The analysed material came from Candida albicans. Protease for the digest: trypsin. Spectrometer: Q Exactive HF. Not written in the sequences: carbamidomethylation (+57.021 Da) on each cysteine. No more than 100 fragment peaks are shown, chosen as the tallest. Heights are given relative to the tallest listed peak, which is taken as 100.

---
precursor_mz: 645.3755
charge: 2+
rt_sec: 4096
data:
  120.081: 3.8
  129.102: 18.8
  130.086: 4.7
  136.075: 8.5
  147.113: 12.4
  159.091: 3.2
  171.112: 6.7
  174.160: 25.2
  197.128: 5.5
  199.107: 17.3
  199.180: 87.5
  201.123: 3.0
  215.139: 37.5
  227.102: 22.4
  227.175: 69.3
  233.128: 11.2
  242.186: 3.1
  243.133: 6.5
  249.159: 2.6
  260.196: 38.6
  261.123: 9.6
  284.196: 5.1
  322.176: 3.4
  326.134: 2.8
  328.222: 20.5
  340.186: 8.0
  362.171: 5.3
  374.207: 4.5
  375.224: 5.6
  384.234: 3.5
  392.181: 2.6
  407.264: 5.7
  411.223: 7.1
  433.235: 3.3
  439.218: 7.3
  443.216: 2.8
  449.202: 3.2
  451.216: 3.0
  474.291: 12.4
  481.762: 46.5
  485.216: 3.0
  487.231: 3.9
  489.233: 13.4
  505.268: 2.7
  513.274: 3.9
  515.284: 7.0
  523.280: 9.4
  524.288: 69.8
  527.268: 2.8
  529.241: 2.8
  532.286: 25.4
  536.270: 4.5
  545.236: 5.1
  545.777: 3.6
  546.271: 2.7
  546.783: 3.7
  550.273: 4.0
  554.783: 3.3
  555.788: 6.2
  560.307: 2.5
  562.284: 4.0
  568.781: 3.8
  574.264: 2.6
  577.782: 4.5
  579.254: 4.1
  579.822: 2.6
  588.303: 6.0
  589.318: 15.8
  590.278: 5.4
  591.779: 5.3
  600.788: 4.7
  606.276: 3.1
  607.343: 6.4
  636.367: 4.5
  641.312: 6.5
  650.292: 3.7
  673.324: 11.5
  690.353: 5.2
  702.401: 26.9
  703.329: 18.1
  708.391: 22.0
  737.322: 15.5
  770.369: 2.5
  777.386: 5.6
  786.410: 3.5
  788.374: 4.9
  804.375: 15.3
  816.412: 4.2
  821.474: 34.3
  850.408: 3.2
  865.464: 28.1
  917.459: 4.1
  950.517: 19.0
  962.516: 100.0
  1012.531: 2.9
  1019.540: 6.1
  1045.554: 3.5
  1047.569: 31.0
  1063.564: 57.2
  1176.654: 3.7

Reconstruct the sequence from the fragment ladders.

Precursor m/z = 645.3755, charge = 2+, neutral mass = 1288.736 Da.

We read the y series from the C-terminus, starting from water plus a proton (19.018):
y1 147.113: +128.095 = K
y2 260.196: +113.083 = L/I
y3 375.224: +115.028 = D
y4 474.291: +99.067 = V
y5 589.318: +115.027 = D
y6 702.401: +113.083 = L/I
y7 865.464: +163.063 = Y
y8 962.516: +97.052 = P
y9 1063.564: +101.048 = T
y10 1176.654: +113.090 = L/I
What remains between the final y ion and the whole peptide (MH+)? 113.09 = L/I

From a start of one proton (1.007), the b ions read from the N-terminal end:
b2 227.175: +226.168 = a gap consistent with L/I + L/I
b3 328.222: +101.047 = T

Matched peptide: LITPYLDVDLK. Calculated mass: 1288.728 Da. The mass differences alone cannot distinguish L from I.

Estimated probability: 0.90
Fragment assignments: 129.10 -> y1-H2O, 130.09 -> y1-NH3, 136.08 -> immonium Y, 147.11 -> y1, 171.11 -> internal-TP-CO, 197.13 -> internal-IT-H2O, 199.11 -> internal-TP, 199.18 -> a2, 215.14 -> internal-IT, 227.18 -> b2, 233.13 -> internal-PY-CO, 242.19 -> y2-H2O, 260.20 -> y2, 261.12 -> internal-PY, 328.22 -> b3, 362.17 -> internal-TPY, 374.21 -> internal-PYL, 375.22 -> y3, 392.18 -> internal-YLD, 407.26 -> b4-H2O, 433.24 -> y7²⁺, 443.22 -> internal-LDVD, 474.29 -> y4, 481.76 -> y8²⁺, 489.23 -> internal-PYLD, 523.28 -> y9-H2O²⁺, 532.29 -> y9²⁺, 579.82 -> y10-H2O²⁺, 588.30 -> internal-PYLDV, 589.32 -> y5, 636.37 -> precursor-H2O²⁺, 702.40 -> y6, 703.33 -> internal-PYLDVD, 865.46 -> y7, 962.52 -> y8, 1012.53 -> b9-H2O, 1045.55 -> y9-H2O, 1063.56 -> y9, 1176.65 -> y10